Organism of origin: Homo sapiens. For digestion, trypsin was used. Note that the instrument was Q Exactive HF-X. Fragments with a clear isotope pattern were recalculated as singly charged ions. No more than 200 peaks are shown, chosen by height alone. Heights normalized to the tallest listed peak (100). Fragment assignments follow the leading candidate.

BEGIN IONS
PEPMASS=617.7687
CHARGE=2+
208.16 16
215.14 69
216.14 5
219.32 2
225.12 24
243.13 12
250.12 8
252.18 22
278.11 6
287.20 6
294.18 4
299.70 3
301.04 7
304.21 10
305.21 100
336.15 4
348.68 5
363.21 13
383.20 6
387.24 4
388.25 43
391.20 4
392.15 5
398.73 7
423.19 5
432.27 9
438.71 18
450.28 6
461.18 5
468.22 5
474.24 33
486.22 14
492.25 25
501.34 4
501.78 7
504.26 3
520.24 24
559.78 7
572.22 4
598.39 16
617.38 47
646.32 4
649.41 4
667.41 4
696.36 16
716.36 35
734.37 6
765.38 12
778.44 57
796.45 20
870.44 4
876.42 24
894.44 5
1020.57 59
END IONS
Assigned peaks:
mz,ion
208.16,y2 +GK(+4.03)
305.21,y3 +P
486.22,y4 +T(+79.97)
696.36,y6 +PL
348.68,y6 2+
243.13,b2 +EL
287.20,y3-H2O
388.25,y4-H3PO4
468.22,y4-H2O
501.34,y5-H3PO4
598.39,y6-H3PO4
299.70,y6-H3PO4 2+
765.38,y7-H3PO4
383.20,y7-H3PO4 2+
894.44,y8-H3PO4
504.26,y9-H3PO4 2+
225.12,b2-H2O
215.14,a2
216.14,a2 iso1
Call: ELES(+79.97)PLT(+79.97)PGK(+4.03)
Assignment confidence: 99%
Theoretical neutral mass: 1233.5233 Da
Error: -0.4 ppm
Cleavages seen: 5 of 9
From protein: Zinc finger protein 609 (ZNF609, O15014)
Protein positions: 740-749
Species: Homo sapiens
Measured neutral mass: 1233.523 Da
Order taken from the database: E1-L2, E3-S4, P5-L6, G9-K10